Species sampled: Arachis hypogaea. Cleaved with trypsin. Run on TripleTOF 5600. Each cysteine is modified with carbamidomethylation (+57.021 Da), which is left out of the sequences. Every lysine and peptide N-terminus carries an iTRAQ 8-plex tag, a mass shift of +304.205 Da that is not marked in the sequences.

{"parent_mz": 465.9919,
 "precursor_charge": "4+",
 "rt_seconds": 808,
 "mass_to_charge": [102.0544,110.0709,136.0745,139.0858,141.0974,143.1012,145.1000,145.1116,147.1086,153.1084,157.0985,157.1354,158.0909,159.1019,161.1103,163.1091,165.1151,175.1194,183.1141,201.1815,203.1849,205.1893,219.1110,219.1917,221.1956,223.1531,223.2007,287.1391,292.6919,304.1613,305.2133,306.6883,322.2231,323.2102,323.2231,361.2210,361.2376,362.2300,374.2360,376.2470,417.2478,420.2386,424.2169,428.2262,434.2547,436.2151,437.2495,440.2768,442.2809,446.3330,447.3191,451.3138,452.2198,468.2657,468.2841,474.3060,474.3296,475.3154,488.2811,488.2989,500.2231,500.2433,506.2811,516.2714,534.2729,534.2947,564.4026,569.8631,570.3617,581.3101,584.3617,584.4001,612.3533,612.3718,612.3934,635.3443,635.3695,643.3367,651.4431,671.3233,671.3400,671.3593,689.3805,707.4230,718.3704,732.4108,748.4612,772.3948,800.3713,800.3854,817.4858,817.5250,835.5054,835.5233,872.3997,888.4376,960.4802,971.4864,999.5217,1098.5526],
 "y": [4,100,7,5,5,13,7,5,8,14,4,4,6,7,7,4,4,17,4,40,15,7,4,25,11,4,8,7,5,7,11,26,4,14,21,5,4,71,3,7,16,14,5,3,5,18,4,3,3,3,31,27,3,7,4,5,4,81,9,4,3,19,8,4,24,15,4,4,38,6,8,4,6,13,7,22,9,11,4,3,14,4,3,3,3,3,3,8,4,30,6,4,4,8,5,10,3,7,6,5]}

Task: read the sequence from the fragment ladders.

Precursor m/z 465.9919, charge 4+, neutral mass 1859.938 Da.

y series, C-terminal residue first, counted from water plus a proton (19.018):
y1 175.1194: +156.1016 = R
y2 304.1613: +129.0419 = E
y3 417.2478: +113.0865 = L/I
y4 488.2811: +71.0333 = A
y5 635.3443: +147.0632 = F
Gap from the last y ion to MH+: 1225.60 = a gap of unknown composition

b series (read from the N-terminus; start 1.007, a proton):
b1 420.2386: +419.2313 = D with the terminal +304.21
b2 534.2729: +114.0343 = N
b3 671.3400: +137.0671 = H
b4 800.3854: +129.0454 = E
b(n) 1098.5526: +298.1672 = a gap of unknown composition

Between the cleavages of b 1098.5526 and y 635.3443, by the precursor mass: 128.06 = Q

So far the sequence reads DNHE<gap 298.1672>QFALER, with masses in place of the unread parts. Leu and Ile weigh the same, so both are written L.

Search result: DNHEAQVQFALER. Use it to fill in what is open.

Gap 298.1672 -> AQV (298.164)
Peptide mass: 1859.943 Da (calculated).

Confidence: firm, 99%
Ion assignments: immonium E = 102.0544; immonium H = 110.0709; y1-NH3 = 158.0909; y1 = 175.1194; y2-NH3 = 287.1391; y2 = 304.1613; tag ion = 305.2133; y3 = 417.2478; b1 = 420.2386; b5²⁺ = 436.2151; y4 = 488.2811; b6²⁺ = 500.2433; a2 = 506.2811; b2-H2O = 516.2714; b2 = 534.2729; y5 = 635.3443; a3 = 643.3367; b3 = 671.3400; b4 = 800.3854; b7 = 1098.5526